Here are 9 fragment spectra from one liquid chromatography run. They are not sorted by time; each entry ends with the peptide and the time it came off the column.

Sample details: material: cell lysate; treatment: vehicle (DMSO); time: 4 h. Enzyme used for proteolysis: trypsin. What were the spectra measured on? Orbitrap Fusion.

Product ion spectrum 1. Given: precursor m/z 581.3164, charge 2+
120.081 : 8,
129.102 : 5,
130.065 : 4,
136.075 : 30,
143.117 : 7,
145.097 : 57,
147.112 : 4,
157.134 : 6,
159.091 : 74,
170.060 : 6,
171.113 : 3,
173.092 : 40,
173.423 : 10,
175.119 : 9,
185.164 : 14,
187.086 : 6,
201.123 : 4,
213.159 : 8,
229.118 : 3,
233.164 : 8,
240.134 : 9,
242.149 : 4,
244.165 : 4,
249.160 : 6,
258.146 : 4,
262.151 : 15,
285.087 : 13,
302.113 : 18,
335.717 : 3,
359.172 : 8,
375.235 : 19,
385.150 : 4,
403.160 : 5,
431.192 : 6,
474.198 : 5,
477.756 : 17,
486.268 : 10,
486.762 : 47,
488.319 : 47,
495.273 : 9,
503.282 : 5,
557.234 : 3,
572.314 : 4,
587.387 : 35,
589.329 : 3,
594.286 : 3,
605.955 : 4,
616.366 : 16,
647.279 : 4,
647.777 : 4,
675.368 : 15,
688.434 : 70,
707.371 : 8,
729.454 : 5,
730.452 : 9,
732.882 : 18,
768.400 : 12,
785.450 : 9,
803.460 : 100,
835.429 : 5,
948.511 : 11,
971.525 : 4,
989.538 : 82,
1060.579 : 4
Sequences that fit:
- TAWDTVLLSR (0.99)
Fragment matches: [(175.119, "y1"), (262.151, "y2"), (375.235, "y3"), (488.319, "y4"), (587.387, "y5"), (688.434, "y6"), (803.460, "y7"), (989.538, "y8"), (495.273, "y8++"), (1060.579, "y9"), (173.092, "b2"), (359.172, "b3"), (474.198, "b4"), (335.717, "y6-H2O++"), (785.450, "y7-H2O"), (971.525, "y8-H2O"), (486.268, "y8-H2O++"), (486.762, "y8-NH3++"), (557.234, "b5-H2O"), (145.097, "a2"), (572.314, "parent-H2O++"), (201.123, "internal TV"), (302.113, "internal WD"), (385.150, "internal WDT-H2O"), (403.160, "internal WDT"), (159.091, "imm. W")]
Apparently also in the isolation window: VILQLFDNAK, charge 2, m/z 580.84; its peaks: y1 147.112, b2 213.159, y5 594.286, y6 707.371, y7 835.429, y8 948.511
Retention time: 108.8 min

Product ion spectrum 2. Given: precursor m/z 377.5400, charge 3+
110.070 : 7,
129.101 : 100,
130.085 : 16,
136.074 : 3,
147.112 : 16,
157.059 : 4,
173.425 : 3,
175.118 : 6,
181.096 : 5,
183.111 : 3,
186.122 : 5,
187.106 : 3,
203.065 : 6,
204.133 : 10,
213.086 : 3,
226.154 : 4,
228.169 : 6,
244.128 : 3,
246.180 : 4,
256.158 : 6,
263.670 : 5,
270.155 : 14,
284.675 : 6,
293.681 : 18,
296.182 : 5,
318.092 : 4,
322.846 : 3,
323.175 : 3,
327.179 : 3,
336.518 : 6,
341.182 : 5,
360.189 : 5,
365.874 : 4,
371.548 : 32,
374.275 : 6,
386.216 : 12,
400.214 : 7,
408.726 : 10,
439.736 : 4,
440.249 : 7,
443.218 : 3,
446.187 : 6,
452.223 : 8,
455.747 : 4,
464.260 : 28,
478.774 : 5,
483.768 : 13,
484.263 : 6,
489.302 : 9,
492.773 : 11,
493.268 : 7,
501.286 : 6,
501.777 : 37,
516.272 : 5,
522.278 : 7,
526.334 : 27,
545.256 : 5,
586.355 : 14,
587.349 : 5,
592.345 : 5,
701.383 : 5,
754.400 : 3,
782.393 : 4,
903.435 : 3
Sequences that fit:
- VKSDDPDKVK (0.99)
Fragment matches: [(147.112, "y1"), (246.180, "y2"), (374.275, "y3"), (489.302, "y4"), (586.355, "y5"), (293.681, "y5++"), (701.383, "y6"), (903.435, "y8"), (452.223, "y8++"), (516.272, "y9++"), (228.169, "b2"), (545.256, "b5"), (443.218, "b8++"), (129.101, "y1-H2O"), (130.085, "y1-NH3"), (284.675, "y5-H2O++"), (318.092, "internal SDD"), (341.182, "internal PDK"), (440.249, "internal PDKV"), (446.187, "internal KSDD")]
Retention time: 19.9 min

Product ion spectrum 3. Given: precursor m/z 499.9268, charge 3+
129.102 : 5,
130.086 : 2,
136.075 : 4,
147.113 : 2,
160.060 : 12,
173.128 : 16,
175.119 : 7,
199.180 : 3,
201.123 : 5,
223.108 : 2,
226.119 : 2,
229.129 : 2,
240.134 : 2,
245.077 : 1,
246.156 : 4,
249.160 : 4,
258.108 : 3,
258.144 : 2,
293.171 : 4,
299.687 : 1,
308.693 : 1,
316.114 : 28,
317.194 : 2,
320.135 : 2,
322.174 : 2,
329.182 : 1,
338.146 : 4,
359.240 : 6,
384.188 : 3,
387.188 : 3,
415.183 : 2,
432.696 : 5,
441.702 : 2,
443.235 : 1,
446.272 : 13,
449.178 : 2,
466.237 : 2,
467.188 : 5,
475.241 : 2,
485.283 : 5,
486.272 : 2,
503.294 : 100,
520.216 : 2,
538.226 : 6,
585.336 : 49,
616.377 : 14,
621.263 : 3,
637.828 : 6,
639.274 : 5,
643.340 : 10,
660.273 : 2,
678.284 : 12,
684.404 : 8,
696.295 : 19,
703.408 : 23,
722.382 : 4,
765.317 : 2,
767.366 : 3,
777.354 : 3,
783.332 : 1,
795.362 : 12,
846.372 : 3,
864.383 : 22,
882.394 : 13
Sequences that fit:
- EAHEATGVSIGSIAR (0.99)
Fragment matches: [(175.119, "y1"), (246.156, "y2"), (359.240, "y3"), (446.272, "y4"), (503.294, "y5"), (616.377, "y6"), (308.693, "y6++"), (703.408, "y7"), (338.146, "b3"), (467.188, "b4"), (538.226, "b5"), (639.274, "b6"), (696.295, "b7"), (795.362, "b8"), (882.394, "b9"), (441.702, "b9++"), (229.129, "y2-NH3"), (485.283, "y5-H2O"), (486.272, "y5-NH3"), (299.687, "y6-H2O++"), (449.178, "b4-H2O"), (520.216, "b5-H2O"), (621.263, "b6-H2O"), (678.284, "b7-H2O"), (777.354, "b8-H2O"), (864.383, "b9-H2O"), (432.696, "b9-H2O++"), (767.366, "a8"), (173.128, "internal SI-CO"), (201.123, "internal SI"), (240.134, "internal TGV-H2O"), (258.144, "internal TGV"), (329.182, "internal ATGV")]
Retention time: 64.9 min

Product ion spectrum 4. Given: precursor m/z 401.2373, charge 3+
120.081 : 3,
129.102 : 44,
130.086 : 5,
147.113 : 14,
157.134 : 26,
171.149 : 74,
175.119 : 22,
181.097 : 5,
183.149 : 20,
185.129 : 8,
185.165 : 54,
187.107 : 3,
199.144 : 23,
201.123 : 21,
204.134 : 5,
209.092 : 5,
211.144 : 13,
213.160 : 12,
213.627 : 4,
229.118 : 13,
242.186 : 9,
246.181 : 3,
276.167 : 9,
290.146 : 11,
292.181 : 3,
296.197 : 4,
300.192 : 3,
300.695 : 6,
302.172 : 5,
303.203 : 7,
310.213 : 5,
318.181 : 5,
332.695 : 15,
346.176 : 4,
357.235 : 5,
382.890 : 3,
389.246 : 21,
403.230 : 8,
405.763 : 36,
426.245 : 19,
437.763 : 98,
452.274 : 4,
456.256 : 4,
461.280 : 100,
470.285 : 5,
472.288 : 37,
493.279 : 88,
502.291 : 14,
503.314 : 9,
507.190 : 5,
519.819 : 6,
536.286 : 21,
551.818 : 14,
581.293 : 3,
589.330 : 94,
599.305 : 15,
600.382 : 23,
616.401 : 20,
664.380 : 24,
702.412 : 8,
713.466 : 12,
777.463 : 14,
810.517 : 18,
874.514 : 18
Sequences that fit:
- VVEPLKM(+15.99)LTR (0.99)
Fragment matches: [(175.119, "y1"), (276.167, "y2"), (389.246, "y3"), (536.286, "y4"), (664.380, "y5"), (332.695, "y5++"), (777.463, "y6"), (874.514, "y7"), (437.763, "y7++"), (551.818, "y9++"), (199.144, "b2"), (472.288, "y4-CH4SO"), (600.382, "y5-CH4SO"), (300.695, "y5-CH4SO++"), (713.466, "y6-CH4SO"), (810.517, "y7-CH4SO"), (405.763, "y7-CH4SO++"), (493.279, "y8-H2O++"), (519.819, "y9-CH4SO++"), (171.149, "a2"), (300.192, "a3")]
Retention time: 66.8 min

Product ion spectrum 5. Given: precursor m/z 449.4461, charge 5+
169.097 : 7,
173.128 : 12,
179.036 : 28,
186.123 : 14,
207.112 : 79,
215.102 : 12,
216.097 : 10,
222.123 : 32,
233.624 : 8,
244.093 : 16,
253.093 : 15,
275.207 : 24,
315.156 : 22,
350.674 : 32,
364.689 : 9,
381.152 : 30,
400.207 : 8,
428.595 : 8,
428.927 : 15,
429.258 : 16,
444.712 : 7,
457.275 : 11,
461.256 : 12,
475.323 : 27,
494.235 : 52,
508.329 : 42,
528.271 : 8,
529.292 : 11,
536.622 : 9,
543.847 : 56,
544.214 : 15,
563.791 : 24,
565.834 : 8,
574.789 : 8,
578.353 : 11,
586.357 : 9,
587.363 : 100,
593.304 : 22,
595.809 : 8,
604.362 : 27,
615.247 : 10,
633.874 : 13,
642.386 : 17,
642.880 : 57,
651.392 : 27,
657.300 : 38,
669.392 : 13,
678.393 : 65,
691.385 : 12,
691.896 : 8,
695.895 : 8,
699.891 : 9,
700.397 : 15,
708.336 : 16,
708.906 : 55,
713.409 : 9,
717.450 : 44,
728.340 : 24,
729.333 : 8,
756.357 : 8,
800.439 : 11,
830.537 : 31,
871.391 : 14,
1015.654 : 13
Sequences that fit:
- AYDHQLVDQSAGKIIETVKK (0.99)
Fragment matches: [(275.207, "y2"), (475.323, "y4"), (604.362, "y5"), (717.450, "y6"), (830.537, "y7"), (1015.654, "y9"), (508.329, "y9++"), (543.847, "y10++"), (587.363, "y11++"), (651.392, "y12++"), (708.906, "y13++"), (615.247, "b5"), (728.340, "b6"), (586.357, "y5-H2O"), (578.353, "y11-H2O++"), (642.386, "y12-H2O++"), (642.880, "y12-NH3++"), (700.397, "y13-NH3++"), (207.112, "a2"), (186.123, "internal GK"), (215.102, "internal VD"), (216.097, "internal QS"), (244.093, "internal DQ"), (253.093, "internal DH"), (381.152, "internal DHQ"), (494.235, "internal DHQL"), (544.214, "internal YDHQ")]
Retention time: 82.8 min

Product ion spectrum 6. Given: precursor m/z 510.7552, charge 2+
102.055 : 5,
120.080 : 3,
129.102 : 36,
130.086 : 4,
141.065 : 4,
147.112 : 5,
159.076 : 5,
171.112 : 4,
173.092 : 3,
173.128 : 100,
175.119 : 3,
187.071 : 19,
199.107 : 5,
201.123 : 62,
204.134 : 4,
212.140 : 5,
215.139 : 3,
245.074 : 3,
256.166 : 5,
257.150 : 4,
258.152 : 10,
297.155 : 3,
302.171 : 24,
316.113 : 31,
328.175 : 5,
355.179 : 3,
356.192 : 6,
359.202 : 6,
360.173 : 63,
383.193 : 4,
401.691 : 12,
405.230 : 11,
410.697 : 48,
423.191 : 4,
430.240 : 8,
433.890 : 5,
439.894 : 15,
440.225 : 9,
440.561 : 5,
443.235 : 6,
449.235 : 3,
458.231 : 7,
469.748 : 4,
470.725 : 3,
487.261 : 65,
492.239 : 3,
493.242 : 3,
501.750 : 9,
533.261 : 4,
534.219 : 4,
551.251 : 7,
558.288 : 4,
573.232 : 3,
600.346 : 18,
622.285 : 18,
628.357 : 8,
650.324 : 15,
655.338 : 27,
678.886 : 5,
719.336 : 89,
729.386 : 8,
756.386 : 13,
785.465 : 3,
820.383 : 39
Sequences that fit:
- SITPAQM(+15.99)EK (0.99)
Fragment matches: [(147.112, "y1"), (423.191, "y3"), (551.251, "y4"), (622.285, "y5"), (719.336, "y6"), (360.173, "y6++"), (820.383, "y7"), (410.697, "y7++"), (201.123, "b2"), (302.171, "b3"), (129.102, "y1-H2O"), (130.086, "y1-NH3"), (534.219, "y4-NH3"), (558.288, "y5-CH4SO"), (655.338, "y6-CH4SO"), (328.175, "y6-CH4SO++"), (756.386, "y7-CH4SO"), (401.691, "y7-H2O++"), (458.231, "y8-H2O++"), (173.128, "a2"), (501.750, "parent-H2O++"), (171.112, "internal TP-CO"), (199.107, "internal TP"), (215.139, "internal IT"), (297.155, "internal PAQ"), (573.232, "internal PAQM(+15.99)E"), (102.055, "imm. E")]
Retention time: 31.2 min

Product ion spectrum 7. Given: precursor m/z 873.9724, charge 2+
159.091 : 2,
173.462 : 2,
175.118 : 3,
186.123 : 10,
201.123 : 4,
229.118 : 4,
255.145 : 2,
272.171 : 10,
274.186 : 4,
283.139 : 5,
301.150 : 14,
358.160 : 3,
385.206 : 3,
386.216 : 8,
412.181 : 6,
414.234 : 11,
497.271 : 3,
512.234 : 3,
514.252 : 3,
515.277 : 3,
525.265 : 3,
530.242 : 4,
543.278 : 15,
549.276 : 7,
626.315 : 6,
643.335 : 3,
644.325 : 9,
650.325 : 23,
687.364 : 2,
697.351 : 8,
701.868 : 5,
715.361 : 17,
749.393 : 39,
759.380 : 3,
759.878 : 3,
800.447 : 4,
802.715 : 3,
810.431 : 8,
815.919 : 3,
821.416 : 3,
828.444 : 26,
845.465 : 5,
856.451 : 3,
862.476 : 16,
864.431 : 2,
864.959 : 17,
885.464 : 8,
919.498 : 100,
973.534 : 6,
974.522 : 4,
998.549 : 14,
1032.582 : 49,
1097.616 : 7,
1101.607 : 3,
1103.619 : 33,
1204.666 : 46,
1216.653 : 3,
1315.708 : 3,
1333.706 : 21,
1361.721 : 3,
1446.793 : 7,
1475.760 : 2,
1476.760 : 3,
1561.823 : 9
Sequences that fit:
- GKDLETALGIVTYNPR (0.99)
Fragment matches: [(175.118, "y1"), (272.171, "y2"), (386.216, "y3"), (549.276, "y4"), (650.325, "y5"), (749.393, "y6"), (862.476, "y7"), (919.498, "y8"), (1032.582, "y9"), (1103.619, "y10"), (1204.666, "y11"), (1333.706, "y12"), (1446.793, "y13"), (1561.823, "y14"), (845.465, "y15++"), (186.123, "b2"), (301.150, "b3"), (414.234, "b4"), (543.278, "b5"), (644.325, "b6"), (715.361, "b7"), (828.444, "b8"), (885.464, "b9"), (998.549, "b10"), (1097.616, "b11"), (1361.721, "b13"), (1475.760, "b14"), (255.145, "y2-NH3"), (1315.708, "y12-H2O"), (283.139, "b3-H2O"), (525.265, "b5-H2O"), (626.315, "b6-H2O"), (697.351, "b7-H2O"), (810.431, "b8-H2O"), (515.277, "a5"), (687.364, "a7"), (800.447, "a8"), (864.959, "parent-H2O++"), (201.123, "internal VT"), (229.118, "internal DL"), (358.160, "internal DLE"), (1476.760, "b14 isotope")]
Retention time: 100.8 min

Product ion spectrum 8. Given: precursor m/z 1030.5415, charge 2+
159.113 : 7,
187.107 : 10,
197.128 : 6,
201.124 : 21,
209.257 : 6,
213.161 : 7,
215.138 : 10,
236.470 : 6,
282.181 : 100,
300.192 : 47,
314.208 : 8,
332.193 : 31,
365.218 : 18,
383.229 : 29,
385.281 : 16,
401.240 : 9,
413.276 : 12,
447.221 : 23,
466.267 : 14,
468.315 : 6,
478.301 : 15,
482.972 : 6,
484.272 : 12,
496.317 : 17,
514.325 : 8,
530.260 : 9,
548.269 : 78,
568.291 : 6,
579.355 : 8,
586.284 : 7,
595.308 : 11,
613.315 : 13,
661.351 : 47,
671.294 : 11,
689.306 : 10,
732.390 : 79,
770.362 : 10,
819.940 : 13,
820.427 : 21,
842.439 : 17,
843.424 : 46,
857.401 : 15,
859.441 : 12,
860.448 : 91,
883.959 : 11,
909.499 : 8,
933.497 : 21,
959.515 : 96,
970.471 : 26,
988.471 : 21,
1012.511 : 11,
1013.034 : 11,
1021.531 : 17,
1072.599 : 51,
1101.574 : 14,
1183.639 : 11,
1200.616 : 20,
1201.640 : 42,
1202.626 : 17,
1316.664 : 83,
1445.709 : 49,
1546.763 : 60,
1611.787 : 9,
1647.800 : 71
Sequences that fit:
- ISVLTTEDELVQALTDGQK (0.99)
Fragment matches: [(332.193, "y3"), (447.221, "y4"), (548.269, "y5"), (661.351, "y6"), (732.390, "y7"), (860.448, "y8"), (959.515, "y9"), (1072.599, "y10"), (1201.640, "y11"), (1316.664, "y12"), (1445.709, "y13"), (1546.763, "y14"), (1647.800, "y15"), (201.124, "b2"), (300.192, "b3"), (413.276, "b4"), (514.325, "b5"), (859.441, "b8"), (1101.574, "b10"), (530.260, "y5-H2O"), (842.439, "y8-H2O"), (843.424, "y8-NH3"), (1183.639, "y11-H2O"), (282.181, "b3-H2O"), (496.317, "b5-H2O"), (970.471, "b9-H2O"), (385.281, "a4"), (1021.531, "parent-H2O++"), (159.113, "internal SV-CO"), (187.107, "internal SV"), (197.128, "internal LT-H2O"), (213.161, "internal VL"), (215.138, "internal LT"), (314.208, "internal VLT"), (401.240, "internal SVLT")]
Retention time: 143.7 min

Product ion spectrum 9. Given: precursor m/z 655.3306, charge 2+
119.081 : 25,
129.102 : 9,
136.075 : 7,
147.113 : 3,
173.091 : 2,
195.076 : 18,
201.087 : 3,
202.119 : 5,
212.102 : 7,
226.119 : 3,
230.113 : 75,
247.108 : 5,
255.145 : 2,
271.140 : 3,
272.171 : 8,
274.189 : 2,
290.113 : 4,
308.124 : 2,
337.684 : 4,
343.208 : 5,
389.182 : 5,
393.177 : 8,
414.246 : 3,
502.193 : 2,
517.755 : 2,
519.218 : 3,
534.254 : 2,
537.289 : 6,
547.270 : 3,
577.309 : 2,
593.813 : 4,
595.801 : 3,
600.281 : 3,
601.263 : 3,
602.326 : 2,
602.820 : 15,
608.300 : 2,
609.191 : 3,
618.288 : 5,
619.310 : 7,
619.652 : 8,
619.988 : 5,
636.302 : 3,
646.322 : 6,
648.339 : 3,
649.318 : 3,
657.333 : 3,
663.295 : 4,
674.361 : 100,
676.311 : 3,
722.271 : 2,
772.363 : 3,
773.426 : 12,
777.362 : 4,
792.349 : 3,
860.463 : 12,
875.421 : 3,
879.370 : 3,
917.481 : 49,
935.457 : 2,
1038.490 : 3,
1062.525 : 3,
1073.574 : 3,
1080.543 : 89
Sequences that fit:
- TQYGSVPYAAPR (0.99)
Fragment matches: [(272.171, "y2"), (343.208, "y3"), (414.246, "y4"), (577.309, "y5"), (674.361, "y6"), (337.684, "y6++"), (773.426, "y7"), (860.463, "y8"), (917.481, "y9"), (1080.543, "y10"), (230.113, "b2"), (393.177, "b3"), (636.302, "b6"), (1038.490, "b10"), (255.145, "y2-NH3"), (657.333, "y6-NH3"), (1062.525, "y10-H2O"), (595.801, "y11-H2O++"), (212.102, "b2-H2O"), (519.218, "b5-H2O"), (618.288, "b6-H2O"), (202.119, "a2"), (608.300, "a6"), (646.322, "parent-H2O++"), (290.113, "internal YGS-H2O"), (308.124, "internal YGS"), (136.075, "imm. Y")]
Retention time: 68.0 min